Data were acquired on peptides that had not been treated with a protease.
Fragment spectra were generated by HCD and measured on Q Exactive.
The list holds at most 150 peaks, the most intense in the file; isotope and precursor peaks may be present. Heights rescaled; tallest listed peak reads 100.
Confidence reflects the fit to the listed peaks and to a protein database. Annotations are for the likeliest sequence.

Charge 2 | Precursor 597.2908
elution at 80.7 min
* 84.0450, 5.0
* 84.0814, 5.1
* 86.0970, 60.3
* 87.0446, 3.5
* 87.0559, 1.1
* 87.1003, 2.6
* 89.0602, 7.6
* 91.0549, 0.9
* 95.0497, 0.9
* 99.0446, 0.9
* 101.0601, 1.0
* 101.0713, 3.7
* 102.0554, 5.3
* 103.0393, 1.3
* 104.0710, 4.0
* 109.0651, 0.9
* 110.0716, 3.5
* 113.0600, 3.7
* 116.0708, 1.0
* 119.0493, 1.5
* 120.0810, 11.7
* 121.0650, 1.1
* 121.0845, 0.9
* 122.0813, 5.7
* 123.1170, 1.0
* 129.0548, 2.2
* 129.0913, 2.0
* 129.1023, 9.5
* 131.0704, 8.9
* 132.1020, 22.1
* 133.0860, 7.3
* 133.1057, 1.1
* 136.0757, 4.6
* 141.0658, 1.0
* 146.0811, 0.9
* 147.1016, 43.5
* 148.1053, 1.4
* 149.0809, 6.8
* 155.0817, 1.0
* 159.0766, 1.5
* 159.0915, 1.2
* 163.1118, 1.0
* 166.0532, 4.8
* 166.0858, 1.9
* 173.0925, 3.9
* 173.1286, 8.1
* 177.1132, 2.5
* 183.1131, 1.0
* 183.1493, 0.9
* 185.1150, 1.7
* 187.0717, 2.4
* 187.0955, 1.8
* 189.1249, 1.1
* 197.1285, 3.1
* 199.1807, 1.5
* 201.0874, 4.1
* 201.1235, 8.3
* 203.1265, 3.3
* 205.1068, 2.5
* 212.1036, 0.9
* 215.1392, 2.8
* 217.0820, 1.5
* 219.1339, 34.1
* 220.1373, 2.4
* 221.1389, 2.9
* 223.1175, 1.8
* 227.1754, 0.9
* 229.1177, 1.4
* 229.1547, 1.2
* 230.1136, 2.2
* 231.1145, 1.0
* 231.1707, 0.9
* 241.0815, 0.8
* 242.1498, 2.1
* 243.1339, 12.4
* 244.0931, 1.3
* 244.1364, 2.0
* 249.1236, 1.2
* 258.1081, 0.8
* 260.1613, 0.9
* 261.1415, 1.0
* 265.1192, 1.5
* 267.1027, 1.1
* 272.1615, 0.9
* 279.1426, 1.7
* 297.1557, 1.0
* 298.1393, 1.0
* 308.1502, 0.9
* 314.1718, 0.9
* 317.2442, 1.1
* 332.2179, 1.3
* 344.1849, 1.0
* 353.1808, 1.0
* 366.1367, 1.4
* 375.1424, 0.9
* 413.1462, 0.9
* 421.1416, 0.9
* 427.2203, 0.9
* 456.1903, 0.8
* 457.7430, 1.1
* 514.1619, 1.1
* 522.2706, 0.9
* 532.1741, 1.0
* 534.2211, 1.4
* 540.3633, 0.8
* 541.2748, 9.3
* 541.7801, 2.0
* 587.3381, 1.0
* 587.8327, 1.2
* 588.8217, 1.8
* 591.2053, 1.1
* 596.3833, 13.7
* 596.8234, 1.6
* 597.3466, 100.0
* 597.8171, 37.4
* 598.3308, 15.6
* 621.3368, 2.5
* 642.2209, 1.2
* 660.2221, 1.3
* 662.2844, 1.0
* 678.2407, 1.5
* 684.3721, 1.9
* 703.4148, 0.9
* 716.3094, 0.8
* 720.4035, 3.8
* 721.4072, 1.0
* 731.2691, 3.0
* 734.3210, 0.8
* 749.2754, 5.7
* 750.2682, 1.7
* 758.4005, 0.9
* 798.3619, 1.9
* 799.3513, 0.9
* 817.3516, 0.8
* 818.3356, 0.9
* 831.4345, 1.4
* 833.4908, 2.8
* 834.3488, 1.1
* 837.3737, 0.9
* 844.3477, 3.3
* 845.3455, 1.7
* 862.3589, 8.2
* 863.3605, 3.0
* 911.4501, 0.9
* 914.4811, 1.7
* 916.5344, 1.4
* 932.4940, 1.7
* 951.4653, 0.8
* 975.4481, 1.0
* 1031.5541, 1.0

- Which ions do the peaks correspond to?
  86.10: L/I immonium
219.13: y2+
132.10: y1+
201.12: y2-H2O+
862.36: b8+
749.28: b7+
102.06: E immonium
84.05: E-H2O immonium
201.09: b2+
173.09: a2+
101.07: Q immonium
844.35: b8-H2O+
731.27: b7-H2O+
863.36: b8+ isotope
87.10: L/I immonium isotope
220.14: y2+ isotope
798.36: b8-CH4SO+
845.35: b8-H2O+ isotope
678.24: b6+
660.22: b6-H2O+
332.22: y3+
591.21: b5+
133.11: y1+ isotope
975.45: b9+
421.14: int DM[Oxidation]SA
911.45: b9-CH4SO+
272.16: int SAL

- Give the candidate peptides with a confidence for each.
  1. AEQDM[Oxidation]SALISL (very high)